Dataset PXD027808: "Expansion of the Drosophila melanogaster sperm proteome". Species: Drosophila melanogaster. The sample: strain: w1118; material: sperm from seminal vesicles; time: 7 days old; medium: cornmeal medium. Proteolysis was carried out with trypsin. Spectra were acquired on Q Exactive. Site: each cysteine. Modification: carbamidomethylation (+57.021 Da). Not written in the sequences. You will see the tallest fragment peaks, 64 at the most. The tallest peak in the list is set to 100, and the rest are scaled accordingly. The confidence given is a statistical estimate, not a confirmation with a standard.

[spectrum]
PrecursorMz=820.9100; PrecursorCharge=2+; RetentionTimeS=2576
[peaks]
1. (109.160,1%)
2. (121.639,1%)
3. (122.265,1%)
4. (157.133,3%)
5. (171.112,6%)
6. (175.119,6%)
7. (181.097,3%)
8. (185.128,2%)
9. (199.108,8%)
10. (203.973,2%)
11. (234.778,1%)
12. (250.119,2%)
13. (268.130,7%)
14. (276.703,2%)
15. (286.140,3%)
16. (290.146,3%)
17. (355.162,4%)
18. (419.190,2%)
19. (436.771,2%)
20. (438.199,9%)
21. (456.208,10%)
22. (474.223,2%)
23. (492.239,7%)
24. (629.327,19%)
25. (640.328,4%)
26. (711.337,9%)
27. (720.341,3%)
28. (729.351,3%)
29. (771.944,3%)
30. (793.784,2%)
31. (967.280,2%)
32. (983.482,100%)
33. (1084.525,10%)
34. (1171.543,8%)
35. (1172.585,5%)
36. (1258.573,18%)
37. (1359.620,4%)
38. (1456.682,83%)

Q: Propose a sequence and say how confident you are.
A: IAPTSSTPQEPIEDR
Estimated confidence: 99%
Runners-up: nothing close

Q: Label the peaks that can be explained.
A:
ion	m/z
a2+	157.133
PT-CO internal	171.112
y1+	175.119
PT-H2O internal	181.097
b2+	185.128
PT internal	199.108
PTS-H2O internal	268.130
PTS internal	286.140
y2+	290.146
PQE internal	355.162
y3+	419.190
TPQE internal	456.208
y8++	492.239
y5+	629.327
b7-H2O+	640.328
y13-NH3++	720.341
y8+	983.482
y9+	1084.525
y10+	1171.543
y11+	1258.573
y12+	1359.620
y13+	1456.682